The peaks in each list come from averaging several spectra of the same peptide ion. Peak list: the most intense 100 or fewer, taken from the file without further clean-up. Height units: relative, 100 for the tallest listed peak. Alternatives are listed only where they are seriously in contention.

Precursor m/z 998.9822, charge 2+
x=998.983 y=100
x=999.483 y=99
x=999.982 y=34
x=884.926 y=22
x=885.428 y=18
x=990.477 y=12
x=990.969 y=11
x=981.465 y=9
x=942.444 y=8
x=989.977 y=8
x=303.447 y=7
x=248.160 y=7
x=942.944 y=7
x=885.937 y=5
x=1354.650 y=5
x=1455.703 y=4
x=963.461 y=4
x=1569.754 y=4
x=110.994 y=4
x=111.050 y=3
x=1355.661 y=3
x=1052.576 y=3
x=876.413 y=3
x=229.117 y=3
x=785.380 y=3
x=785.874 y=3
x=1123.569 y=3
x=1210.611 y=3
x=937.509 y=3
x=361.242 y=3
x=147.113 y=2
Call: IN(+0.98)AQNTGSSGEYREQITK
Conf.: 99%
Modified residues: deamidation on N2
Molecular formula: C82H133N25O33
Monoisotopic mass: 1995.9498 Da
Bond coverage: 11 of 17
Peak annotations: 147.11 = y1; 248.16 = y2; 361.24 = y3; 937.51 = y7; 1123.57 = y9; 1210.61 = y10; 1354.65 = y12; 1455.70 = y13; 1569.75 = y14; 785.38 = y14++; 884.93 = y16++; 942.44 = y17++; 229.12 = b2; 876.41 = y16-NH3++; 989.98 = prec-H2O++; 990.48 = prec-NH3++; 998.98 = prec++; 785.87 = y14++ isotope; 885.43 = y16++ isotope; 885.94 = y16++ 2nd isotope; 942.94 = y17++ isotope; 990.97 = prec-NH3++ isotope; 999.48 = prec++ isotope; 999.98 = prec++ 2nd isotope; 1355.66 = y12 isotope

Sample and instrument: Organism(s): Escherichia coli. The spectra were recorded with HCD fragmentation.